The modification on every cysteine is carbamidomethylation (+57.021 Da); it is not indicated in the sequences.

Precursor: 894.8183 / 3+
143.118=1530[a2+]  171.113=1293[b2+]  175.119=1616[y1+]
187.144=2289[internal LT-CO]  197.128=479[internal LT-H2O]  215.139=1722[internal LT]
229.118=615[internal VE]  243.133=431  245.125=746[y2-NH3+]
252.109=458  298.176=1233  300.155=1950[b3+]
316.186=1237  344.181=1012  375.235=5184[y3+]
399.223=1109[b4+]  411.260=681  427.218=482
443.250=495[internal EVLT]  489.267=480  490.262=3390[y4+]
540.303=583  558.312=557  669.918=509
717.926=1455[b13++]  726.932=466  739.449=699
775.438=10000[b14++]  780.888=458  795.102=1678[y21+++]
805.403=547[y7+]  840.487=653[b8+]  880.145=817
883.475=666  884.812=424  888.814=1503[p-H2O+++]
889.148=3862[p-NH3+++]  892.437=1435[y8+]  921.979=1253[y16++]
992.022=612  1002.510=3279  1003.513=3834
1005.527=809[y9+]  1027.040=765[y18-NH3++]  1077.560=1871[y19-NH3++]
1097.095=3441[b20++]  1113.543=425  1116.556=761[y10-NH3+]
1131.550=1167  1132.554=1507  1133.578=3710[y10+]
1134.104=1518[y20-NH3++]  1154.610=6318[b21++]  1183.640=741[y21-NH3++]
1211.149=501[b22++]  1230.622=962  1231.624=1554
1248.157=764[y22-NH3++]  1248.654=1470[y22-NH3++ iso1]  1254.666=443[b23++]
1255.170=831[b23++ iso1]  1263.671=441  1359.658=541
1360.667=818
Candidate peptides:
1. AVEVLTARPILRDDQISSLDDISR | very strong
Mods: none | Molecular formula: C114H196N34O40 | Theoretical neutral mass: 2681.4348 Da | Precursor mass error: -0.6 ppm | Explained intensity: 72% | Backbone bonds with an ion: 13 of 23 | Observed mass: 2681.433 Da

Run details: enzyme=trypsin. Spectrometer: Orbitrap Fusion.